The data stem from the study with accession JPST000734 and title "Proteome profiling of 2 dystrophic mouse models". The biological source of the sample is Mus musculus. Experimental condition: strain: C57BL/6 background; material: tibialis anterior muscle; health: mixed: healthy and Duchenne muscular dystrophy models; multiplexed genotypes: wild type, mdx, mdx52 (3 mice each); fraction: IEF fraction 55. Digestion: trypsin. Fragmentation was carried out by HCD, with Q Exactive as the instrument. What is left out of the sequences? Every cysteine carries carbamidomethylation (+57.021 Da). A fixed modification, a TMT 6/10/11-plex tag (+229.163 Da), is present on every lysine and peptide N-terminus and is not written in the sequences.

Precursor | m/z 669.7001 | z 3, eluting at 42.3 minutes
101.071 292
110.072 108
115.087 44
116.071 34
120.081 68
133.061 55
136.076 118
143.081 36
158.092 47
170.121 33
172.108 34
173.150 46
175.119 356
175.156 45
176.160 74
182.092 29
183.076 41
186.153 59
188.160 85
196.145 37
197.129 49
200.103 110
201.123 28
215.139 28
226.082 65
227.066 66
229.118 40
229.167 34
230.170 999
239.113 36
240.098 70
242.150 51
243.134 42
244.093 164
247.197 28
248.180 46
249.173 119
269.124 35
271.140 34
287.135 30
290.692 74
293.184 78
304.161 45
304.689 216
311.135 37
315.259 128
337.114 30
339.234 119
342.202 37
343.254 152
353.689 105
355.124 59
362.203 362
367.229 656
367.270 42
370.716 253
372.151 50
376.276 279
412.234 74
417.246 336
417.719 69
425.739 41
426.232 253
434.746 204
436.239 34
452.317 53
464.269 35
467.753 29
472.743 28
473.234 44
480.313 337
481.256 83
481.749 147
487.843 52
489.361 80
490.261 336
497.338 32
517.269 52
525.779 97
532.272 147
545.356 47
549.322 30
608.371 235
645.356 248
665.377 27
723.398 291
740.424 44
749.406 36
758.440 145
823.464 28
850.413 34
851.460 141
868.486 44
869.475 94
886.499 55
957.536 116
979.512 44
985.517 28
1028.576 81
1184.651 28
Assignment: HLQDQQAAQILDLER [secure, 99%]
Mods: only the fixed ones; Mass error: +1.8 ppm; Intensity explained: 74%; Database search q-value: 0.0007; Measured neutral mass: 2006.078 Da; Stretches of unproven order: none
Assignments: 175.119 -> y1 +R; 304.161 -> y2 +E; 417.246 -> y3 +L; 532.272 -> y4 +D; 645.356 -> y5 +L; 758.440 -> y6 +I; 886.499 -> y7 +Q; 957.536 -> y8 +A; 1028.576 -> y9 +A; 367.229 -> b1 +H; 480.313 -> b2 +L; 608.371 -> b3 +Q; 304.689 -> b3^2+; 723.398 -> b4 +D; 362.203 -> b4^2+; 851.460 -> b5 +Q; 426.232 -> b5^2+; 979.512 -> b6 +Q; 490.261 -> b6^2+; 525.779 -> b7^2+ +A; 158.092 -> y1-NH3; 287.135 -> y2-NH3; 740.424 -> y6-H2O; 370.716 -> y6-H2O^2+; 868.486 -> y7-H2O; 869.475 -> y7-NH3; 434.746 -> y7-H2O^2+; 353.689 -> b4-NH3^2+; 417.719 -> b5-NH3^2+; 481.256 -> b6-H2O^2+; 481.749 -> b6-NH3^2+; 517.269 -> b7-NH3^2+; 339.234 -> a1; 452.317 -> a2; 823.464 -> a5; 115.087 -> internal-AA-CO; 143.081 -> internal-AA; 172.108 -> internal-QA-CO; 200.103 -> internal-QA; 201.123 -> internal-LD-CO; 215.139 -> internal-LE-CO; 229.118 -> internal-LD; 242.150 -> internal-LQ; 243.134 -> internal-LE; 244.093 -> internal-QD; 271.140 -> internal-QAA; 342.202 -> internal-ILD; 372.151 -> internal-QDQ; 101.071 -> immonium Q; 110.072 -> immonium H; 230.170 -> whole tag